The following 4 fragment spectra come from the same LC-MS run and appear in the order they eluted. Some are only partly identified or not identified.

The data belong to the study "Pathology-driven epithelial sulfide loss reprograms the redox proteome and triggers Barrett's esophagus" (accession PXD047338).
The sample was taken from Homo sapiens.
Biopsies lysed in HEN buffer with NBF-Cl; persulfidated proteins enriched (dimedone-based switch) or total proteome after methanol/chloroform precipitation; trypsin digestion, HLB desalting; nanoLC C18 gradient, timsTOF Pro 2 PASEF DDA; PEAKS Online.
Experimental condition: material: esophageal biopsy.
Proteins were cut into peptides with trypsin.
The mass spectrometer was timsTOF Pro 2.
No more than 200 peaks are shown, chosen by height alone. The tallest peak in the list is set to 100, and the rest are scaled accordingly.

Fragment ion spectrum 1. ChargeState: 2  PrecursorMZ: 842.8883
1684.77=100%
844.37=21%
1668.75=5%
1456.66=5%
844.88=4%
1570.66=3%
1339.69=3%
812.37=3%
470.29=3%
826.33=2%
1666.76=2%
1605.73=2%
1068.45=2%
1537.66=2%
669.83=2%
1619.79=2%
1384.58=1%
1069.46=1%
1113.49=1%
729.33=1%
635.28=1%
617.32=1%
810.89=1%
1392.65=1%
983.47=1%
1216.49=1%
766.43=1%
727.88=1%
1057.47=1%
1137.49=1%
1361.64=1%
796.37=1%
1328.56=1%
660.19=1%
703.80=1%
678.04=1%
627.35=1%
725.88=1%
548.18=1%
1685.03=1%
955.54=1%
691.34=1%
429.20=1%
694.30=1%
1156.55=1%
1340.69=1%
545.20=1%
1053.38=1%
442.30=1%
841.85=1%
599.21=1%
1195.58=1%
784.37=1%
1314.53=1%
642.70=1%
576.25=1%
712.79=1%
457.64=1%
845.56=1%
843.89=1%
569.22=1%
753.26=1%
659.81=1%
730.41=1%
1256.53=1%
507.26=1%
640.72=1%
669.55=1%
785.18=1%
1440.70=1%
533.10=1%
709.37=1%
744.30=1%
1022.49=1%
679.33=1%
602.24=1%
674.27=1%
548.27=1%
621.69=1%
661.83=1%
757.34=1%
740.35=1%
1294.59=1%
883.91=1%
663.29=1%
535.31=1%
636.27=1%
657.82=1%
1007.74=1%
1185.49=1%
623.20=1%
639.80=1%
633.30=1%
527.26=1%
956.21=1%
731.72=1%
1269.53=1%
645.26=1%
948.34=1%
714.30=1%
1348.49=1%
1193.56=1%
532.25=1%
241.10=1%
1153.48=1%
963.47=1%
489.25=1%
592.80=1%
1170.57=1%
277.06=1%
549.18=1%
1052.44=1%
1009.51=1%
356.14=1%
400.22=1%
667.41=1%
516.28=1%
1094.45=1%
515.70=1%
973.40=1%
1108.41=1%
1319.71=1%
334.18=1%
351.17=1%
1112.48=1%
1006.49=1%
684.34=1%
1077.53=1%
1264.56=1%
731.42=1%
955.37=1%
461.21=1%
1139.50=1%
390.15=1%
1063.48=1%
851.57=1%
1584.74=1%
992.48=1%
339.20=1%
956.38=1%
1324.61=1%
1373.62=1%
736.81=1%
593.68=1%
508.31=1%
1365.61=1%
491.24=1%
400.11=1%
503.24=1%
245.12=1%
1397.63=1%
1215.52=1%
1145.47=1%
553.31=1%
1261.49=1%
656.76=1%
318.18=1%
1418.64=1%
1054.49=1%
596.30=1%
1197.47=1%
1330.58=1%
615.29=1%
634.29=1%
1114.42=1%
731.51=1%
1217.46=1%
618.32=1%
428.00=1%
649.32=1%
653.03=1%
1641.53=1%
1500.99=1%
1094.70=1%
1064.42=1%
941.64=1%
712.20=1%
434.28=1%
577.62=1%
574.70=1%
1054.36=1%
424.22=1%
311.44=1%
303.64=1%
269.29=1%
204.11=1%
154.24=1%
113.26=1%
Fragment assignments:
339.20 b3-H2O
442.30 a4
470.29 b4
491.24 y4
548.27 y5
617.32 b5
663.29 y6
703.80 b12-H2O 2+
730.41 b6
731.42 b6 13C
826.33 y7
955.37 y8
956.38 y8 13C
1022.49 b8
1068.45 y9
1069.46 y9 13C
1137.49 b9
1197.47 y10-H2O
1264.56 y11-CH4SO
1328.56 y11
1392.65 y12-CH4SO
1456.66 y12
1684.77 precursor
ID: IDKLM(+15.99)IEM(+31.99)DGTENK - 0.40
Neutral mass: 1683.762 Da

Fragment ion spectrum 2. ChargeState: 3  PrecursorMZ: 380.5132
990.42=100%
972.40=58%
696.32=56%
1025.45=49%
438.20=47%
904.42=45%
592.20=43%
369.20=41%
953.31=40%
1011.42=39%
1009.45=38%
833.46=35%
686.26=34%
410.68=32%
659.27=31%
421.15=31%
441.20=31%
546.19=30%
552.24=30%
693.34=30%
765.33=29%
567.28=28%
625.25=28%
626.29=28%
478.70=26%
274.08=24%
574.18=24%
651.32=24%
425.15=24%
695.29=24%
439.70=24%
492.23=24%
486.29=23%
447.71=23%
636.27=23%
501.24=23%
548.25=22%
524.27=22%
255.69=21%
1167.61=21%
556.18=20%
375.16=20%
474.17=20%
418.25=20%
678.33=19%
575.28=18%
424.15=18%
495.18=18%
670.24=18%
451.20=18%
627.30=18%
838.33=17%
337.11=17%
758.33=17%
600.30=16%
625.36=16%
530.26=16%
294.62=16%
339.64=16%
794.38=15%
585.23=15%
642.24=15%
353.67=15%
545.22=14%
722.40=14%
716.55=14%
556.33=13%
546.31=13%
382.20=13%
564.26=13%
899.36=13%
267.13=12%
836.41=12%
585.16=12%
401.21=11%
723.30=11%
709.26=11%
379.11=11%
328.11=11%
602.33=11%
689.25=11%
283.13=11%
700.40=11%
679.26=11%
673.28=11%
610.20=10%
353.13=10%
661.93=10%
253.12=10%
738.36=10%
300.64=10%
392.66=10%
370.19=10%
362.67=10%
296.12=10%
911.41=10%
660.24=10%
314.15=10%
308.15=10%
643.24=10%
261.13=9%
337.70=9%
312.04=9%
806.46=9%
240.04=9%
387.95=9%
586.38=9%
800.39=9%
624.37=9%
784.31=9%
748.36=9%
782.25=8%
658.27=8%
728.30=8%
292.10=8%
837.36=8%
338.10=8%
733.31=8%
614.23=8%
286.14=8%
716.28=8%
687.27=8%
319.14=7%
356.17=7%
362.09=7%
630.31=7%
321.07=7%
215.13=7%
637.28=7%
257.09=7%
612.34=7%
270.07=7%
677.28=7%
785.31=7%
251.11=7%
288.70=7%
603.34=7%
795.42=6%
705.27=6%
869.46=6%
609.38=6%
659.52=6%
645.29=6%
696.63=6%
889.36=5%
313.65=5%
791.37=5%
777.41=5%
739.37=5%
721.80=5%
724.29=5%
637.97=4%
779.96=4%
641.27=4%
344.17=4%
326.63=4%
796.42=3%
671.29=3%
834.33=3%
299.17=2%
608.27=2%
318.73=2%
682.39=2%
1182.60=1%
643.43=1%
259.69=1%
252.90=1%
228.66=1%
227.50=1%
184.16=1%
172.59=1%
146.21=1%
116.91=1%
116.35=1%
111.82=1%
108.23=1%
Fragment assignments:
313.65 y5 2+
328.11 y2
370.19 y6 2+
441.20 y3
447.71 y8-NH3 2+
552.24 y4-NH3
608.27 y5-H2O
626.29 y5
627.30 y5 13C
837.36 y7-NH3
911.41 y8
ID: LDGDLGQIER plus an aluminium ion in place of three protons (+23.958 Da), site not determined - 0.35
Neutral mass: 1138.518 Da

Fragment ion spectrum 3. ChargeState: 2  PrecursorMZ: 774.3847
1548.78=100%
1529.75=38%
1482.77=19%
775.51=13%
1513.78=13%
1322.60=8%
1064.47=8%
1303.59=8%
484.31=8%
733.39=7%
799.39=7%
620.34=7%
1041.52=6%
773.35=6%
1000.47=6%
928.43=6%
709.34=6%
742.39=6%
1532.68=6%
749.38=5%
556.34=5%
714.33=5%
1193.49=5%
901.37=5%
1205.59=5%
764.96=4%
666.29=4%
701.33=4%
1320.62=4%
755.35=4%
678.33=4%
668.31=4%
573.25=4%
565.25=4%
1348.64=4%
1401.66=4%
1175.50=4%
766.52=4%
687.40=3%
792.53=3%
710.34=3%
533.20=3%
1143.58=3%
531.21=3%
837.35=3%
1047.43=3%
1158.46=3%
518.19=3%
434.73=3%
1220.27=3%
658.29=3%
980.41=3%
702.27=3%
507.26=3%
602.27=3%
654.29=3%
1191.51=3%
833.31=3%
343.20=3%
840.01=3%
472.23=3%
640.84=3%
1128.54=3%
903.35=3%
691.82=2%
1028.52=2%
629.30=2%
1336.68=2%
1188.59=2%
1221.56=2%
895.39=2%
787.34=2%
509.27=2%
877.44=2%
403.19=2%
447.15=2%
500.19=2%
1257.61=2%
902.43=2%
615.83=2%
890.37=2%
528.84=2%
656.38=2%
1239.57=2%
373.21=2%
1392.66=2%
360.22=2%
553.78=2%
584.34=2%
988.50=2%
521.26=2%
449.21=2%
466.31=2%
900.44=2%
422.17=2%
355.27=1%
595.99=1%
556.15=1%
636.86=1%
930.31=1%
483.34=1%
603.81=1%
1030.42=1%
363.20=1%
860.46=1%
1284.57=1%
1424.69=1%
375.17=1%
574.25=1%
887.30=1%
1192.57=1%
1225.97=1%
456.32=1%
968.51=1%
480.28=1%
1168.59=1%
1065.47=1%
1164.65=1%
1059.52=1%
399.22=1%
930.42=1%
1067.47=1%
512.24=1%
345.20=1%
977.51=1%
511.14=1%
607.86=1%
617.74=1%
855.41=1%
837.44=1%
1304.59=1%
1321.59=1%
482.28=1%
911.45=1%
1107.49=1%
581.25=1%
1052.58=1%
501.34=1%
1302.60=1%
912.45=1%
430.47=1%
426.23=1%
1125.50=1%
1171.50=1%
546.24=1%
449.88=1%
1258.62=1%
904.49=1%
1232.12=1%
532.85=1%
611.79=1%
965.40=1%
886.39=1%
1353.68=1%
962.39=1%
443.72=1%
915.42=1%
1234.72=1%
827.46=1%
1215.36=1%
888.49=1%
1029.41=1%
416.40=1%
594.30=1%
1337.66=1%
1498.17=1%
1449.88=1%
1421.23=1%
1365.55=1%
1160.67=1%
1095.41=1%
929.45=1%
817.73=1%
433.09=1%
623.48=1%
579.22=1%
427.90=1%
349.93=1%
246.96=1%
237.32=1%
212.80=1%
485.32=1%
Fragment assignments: no ion series assigned
ID: no confident match
Neutral mass: 1546.755 Da

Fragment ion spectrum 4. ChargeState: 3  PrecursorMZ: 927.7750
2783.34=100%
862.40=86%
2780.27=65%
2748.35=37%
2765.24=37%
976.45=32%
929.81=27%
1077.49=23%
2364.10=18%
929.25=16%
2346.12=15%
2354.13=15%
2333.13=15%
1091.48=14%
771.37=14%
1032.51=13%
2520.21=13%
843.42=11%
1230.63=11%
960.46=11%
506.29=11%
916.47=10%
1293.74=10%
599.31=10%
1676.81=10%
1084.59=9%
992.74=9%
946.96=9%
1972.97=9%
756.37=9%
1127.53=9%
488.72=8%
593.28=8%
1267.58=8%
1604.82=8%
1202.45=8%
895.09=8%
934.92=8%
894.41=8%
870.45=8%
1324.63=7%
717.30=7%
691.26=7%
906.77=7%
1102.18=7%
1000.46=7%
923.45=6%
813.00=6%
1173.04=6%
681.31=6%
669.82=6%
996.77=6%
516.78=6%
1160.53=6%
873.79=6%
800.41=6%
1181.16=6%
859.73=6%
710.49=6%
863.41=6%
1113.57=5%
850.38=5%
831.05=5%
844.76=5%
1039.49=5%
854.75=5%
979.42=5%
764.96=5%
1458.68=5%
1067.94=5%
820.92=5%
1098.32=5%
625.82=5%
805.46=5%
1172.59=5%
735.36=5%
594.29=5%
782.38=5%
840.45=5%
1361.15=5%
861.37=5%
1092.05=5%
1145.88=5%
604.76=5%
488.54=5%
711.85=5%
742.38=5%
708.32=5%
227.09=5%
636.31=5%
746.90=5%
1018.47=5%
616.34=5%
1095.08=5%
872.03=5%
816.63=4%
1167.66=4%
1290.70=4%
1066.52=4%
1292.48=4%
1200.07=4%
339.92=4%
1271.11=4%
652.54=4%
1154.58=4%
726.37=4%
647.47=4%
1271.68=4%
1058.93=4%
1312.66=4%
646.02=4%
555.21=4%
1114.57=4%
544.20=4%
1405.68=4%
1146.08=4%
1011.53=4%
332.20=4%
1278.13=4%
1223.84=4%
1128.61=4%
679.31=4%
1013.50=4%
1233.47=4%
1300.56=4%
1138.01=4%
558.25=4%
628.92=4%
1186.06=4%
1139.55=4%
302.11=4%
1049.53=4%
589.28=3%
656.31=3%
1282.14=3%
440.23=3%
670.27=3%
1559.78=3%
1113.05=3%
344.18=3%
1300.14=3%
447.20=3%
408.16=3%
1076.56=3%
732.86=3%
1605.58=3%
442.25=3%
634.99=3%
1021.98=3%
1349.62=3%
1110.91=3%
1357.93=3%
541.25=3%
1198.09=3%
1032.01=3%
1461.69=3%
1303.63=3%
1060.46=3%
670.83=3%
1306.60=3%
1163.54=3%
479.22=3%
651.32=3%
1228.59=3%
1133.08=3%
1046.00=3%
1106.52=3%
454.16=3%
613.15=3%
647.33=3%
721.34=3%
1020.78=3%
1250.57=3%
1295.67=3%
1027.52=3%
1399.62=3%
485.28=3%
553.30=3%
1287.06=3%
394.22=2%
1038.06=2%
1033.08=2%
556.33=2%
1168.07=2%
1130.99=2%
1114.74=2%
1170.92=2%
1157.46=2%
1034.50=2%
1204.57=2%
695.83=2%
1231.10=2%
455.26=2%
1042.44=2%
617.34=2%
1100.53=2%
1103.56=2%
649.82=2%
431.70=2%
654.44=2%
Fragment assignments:
431.70 y8 2+
488.72 y9 2+
558.25 b9 2+
711.85 y13 2+
721.34 b12-NH3 2+
862.40 y8
863.41 y8 13C
960.46 b16 2+
976.45 y9
1000.46 b8
1013.50 y18 2+
1060.46 y10-NH3
1077.49 y10
1106.52 y20-H2O 2+
1163.54 y21-NH3 2+
1306.60 y12-NH3
1405.68 y13-NH3
1458.68 b12
ID: YFKP(+15.99)GM(+15.99)PFDLMVFVTNPDGSPAYR - 0.25
Neutral mass: 2780.303 Da